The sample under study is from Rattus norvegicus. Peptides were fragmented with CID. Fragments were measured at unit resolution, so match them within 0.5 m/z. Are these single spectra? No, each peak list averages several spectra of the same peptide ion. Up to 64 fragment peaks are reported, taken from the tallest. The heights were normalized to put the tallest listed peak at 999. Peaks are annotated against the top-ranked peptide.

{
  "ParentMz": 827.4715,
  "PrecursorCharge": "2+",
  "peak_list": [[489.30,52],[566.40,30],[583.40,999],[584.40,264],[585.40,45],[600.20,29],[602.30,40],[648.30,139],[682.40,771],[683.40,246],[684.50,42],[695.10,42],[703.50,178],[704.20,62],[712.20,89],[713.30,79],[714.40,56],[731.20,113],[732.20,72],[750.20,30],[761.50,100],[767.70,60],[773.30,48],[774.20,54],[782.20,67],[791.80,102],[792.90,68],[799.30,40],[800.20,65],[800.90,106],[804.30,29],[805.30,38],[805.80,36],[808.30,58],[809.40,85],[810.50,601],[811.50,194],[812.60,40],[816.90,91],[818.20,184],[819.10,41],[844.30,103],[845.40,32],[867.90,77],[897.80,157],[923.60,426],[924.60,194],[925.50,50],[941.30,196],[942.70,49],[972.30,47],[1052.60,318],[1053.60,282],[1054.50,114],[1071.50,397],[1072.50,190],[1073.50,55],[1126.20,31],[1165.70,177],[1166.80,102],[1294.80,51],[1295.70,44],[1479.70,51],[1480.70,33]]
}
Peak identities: 566.40 = y5-NH3, 583.40 = y5, 584.40 = y5 iso1, 602.30 = b5, 682.40 = y6, 683.40 = y6 iso1, 712.20 = y12²⁺, 731.20 = b6, 791.80 = y13²⁺, 810.50 = y7, 811.50 = y7 iso1, 818.20 = p-H2O²⁺, 844.30 = b7, 845.40 = b7 iso1, 923.60 = y8, 924.60 = y8 iso1, 972.30 = b8, 1052.60 = y9, 1071.50 = b9, 1072.50 = b9 iso1, 1165.70 = y10, 1166.80 = y10 iso1, 1294.80 = y11, 1295.70 = y11 iso1, 1479.70 = b13, 1480.70 = b13 iso1
Peptide: AC(+57.02)QELELKVPLVVR (99%)
Monoisotopic mass: 1652.9284 Da; Matched intensity: 67%